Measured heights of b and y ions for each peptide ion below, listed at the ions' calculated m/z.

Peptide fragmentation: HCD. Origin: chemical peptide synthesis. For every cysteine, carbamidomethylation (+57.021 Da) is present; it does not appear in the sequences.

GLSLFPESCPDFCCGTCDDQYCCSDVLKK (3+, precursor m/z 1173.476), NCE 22
147.113 [1] "y1"
171.113 [1] "b2"
258.145 [7] "b3"
275.208 [1] "y2"
371.229 [11] "b4"
388.292 [1] "y3"
487.360 [1] "y4"
505.244 [1] "y8++"
518.297 [30] "b5"
615.350 [1] "b6"
650.805 [2] "y10++"
708.318 [1] "y11++"
744.393 [1] "b7"
831.425 [2] "b8"
845.847 [1] "y13++"
849.450 [1] "y7"
924.882 [1] "y15++"
991.455 [3] "b9"
1004.897 [1] "y16++"
1009.481 [1] "y8"
1084.912 [2] "y17++"
1158.447 [2] "y18++"
1264.486 [9] "y20++"
1300.602 [1] "y10"
1344.502 [4] "y21++"
1350.604 [1] "b12"
1388.018 [5] "y22++"
1415.629 [1] "y11"
1452.539 [2] "y23++"
1501.065 [100] "y24++"
1574.600 [14] "y25++"
1631.142 [1] "y26++"
1674.658 [1] "y27++"

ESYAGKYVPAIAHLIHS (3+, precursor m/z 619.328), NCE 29
106.050 [6] "y1"
217.082 [14] "b2"
235.142 [5] "y4++"
243.109 [36] "y2"
303.672 [23] "y5++"
339.190 [27] "y6++"
356.193 [15] "y3"
380.145 [14] "b3"
395.732 [18] "y7++"
400.185 [1] "b7++"
449.719 [2] "b8++"
451.182 [7] "b4"
469.277 [20] "y4"
479.777 [100] "y9++"
498.245 [8] "b9++"
508.204 [2] "b5"
529.311 [5] "y10++"
533.764 [8] "b10++"
590.306 [14] "b11++"
606.336 [49] "y5"
610.843 [10] "y11++"
625.824 [2] "b12++"
636.299 [8] "b6"
674.890 [5] "y12++"
677.373 [56] "y6"
694.354 [15] "b13++"
703.401 [20] "y13++"
738.920 [18] "y14++"
750.896 [21] "b14++"
790.457 [19] "y7"
799.362 [24] "b7"
807.438 [19] "b15++"
820.451 [15] "y15++"
861.494 [14] "y8"
863.967 [6] "y16++"
875.967 [2] "b16++"
898.430 [34] "b8"
958.547 [63] "y9"
1057.615 [4] "y10"
1066.520 [26] "b10"
1179.604 [4] "b11"
1220.679 [3] "y11"
1250.642 [6] "b12"

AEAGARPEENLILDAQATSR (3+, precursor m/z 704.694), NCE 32
175.119 [13] "y1"
201.087 [25] "b2"
262.151 [5] "y2"
272.124 [5] "b3"
363.199 [7] "y3"
434.236 [19] "y4"
513.236 [17] "b10++"
556.284 [18] "b6"
562.294 [17] "y5"
569.778 [25] "b11++"
626.320 [4] "b12++"
633.331 [44] "y6"
740.376 [2] "b14++"
748.358 [71] "y7"
782.379 [4] "b8"
861.442 [100] "y8"
911.422 [9] "b9"
920.979 [8] "y17++"
956.498 [31] "y18++"
974.527 [28] "y9"
1025.465 [45] "b10"
1138.549 [54] "b11"
1251.633 [12] "b12"

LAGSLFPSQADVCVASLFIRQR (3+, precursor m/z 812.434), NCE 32
175.119 [4] "y1"
185.128 [4] "b2"
242.150 [3] "b3"
303.178 [1] "y2"
329.182 [4] "b4"
442.266 [2] "b5"
625.345 [1] "y10++"
674.880 [19] "y11++"
719.431 [1] "y5"
732.393 [2] "y12++"
767.912 [4] "y13++"
831.941 [3] "y14++"
875.457 [9] "y15++"
923.983 [100] "y16++"
972.515 [2] "b10"
997.517 [31] "y17++"
1054.059 [8] "y18++"
1097.576 [3] "y19++"
1126.086 [8] "y20++"
1161.605 [3] "y21++"
1249.683 [1] "y10"

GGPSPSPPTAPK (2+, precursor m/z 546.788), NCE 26
115.050 [1] "b2"
147.113 [1] "y1"
212.103 [5] "b3"
244.166 [12] "y2"
299.135 [25] "b4"
305.682 [1] "y6++"
315.203 [2] "y3"
396.188 [3] "b5"
397.724 [27] "y8++"
416.250 [1] "y4"
441.240 [2] "y9++"
483.220 [4] "b6"
489.766 [32] "y10++"
513.303 [2] "y5"
518.277 [2] "y11++"
580.273 [1] "b7"
610.356 [19] "y6"
677.325 [1] "b8"
697.388 [7] "y7"
778.373 [1] "b9"
794.441 [100] "y8"
849.410 [8] "b10"
881.473 [11] "y9"
946.463 [1] "b11"
978.525 [1] "y10"

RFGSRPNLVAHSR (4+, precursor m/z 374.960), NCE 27
175.119 [16] "y1"
200.109 [31] "y3++"
235.627 [12] "y4++"
262.151 [44] "y2"
285.161 [4] "y5++"
298.503 [2] "y8+++"
302.669 [7] "b5++"
304.177 [3] "b2"
361.198 [4] "b3"
399.210 [47] "y3"
408.217 [98] "b7++"
447.251 [4] "y8++"
447.578 [3] "y12+++"
464.759 [100] "b8++"
470.247 [79] "y4"
514.293 [38] "b9++"
549.812 [42] "b10++"
569.315 [8] "y5"
597.329 [4] "y11++"
670.863 [4] "y12++"

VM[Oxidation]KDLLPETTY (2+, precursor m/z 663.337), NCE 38
182.081 [100] "y1"
247.111 [35] "b2"
283.129 [95] "y2"
358.704 [1] "b6++"
375.206 [7] "b3"
384.177 [14] "y3"
407.231 [2] "b7++"
471.752 [2] "b8++"
490.233 [34] "b4"
513.219 [2] "y4"
522.276 [2] "b9++"
603.317 [32] "b5"
610.272 [30] "y5"
716.401 [30] "b6"
723.356 [2] "y6"
813.454 [1] "b7"
942.496 [3] "b8"
1043.544 [2] "b9"
1079.562 [1] "y9"

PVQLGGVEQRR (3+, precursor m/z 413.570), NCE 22
175.119 [1] "y1"
197.128 [13] "b2"
230.143 [4] "y3++"
294.664 [1] "y4++"
325.187 [6] "b3"
372.709 [1] "y6++"
401.220 [13] "y7++"
438.271 [1] "b4"
457.762 [20] "y8++"
459.279 [1] "y3"
521.791 [100] "y9++"
532.796 [1] "b10++"
552.314 [1] "b6"
571.325 [35] "y10++"
651.382 [1] "b7"
780.425 [1] "b8"

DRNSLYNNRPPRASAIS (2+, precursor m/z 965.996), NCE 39
219.134 [9] "y2"
272.135 [30] "b2"
386.178 [14] "b3"
473.210 [8] "b4"
567.276 [4] "b9++"
586.294 [10] "b5"
604.341 [4] "y6"
701.394 [9] "y7"
742.379 [5] "b12++"
749.358 [16] "b6"
777.898 [6] "b13++"
798.447 [100] "y8"
821.414 [6] "b14++"
830.432 [8] "y15++"
863.401 [19] "b7"
908.482 [45] "y16++"
913.474 [15] "b16++"
954.548 [10] "y9"
977.444 [17] "b8"
1133.545 [8] "b9"
1327.650 [4] "b11"